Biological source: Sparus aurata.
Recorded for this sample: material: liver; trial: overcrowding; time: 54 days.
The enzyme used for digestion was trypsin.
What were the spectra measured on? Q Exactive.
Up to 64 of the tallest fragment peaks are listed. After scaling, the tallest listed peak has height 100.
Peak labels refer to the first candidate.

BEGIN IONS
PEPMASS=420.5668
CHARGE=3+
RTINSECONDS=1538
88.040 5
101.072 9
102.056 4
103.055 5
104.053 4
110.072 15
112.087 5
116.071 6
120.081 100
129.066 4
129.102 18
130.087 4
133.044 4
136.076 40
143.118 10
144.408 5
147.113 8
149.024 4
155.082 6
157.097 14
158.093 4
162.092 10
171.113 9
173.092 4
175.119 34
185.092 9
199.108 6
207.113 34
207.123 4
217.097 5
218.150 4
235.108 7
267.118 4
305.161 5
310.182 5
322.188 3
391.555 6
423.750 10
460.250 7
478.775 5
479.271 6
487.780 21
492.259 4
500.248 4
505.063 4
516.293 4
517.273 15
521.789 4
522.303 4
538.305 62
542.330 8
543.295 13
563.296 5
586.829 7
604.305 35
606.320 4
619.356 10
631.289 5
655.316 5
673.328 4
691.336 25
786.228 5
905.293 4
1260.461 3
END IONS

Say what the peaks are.
y1+ +R at 175.119; y2+ +F at 322.188; y4+ +TV at 522.303; y5+ +P at 619.356; y5++ at 310.182; y7++ +AR at 423.750; y8++ +Q at 487.780; y9++ +T at 538.305; y10++ +P at 586.829; y10+++ at 391.555; b2+ +SP at 185.092; b10++ at 543.295; y1-NH3+ at 158.093; y2-NH3+ at 305.161; y8-H2O++ at 478.775; y8-NH3++ at 479.271; a2+ at 157.097; int(PT-CO) at 171.113; int(PT) at 199.108; Imm-Q at 101.072; Imm-R-NH3 at 112.087; Imm-F at 120.081

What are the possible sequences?
SPTQARPTVFR, probability 99%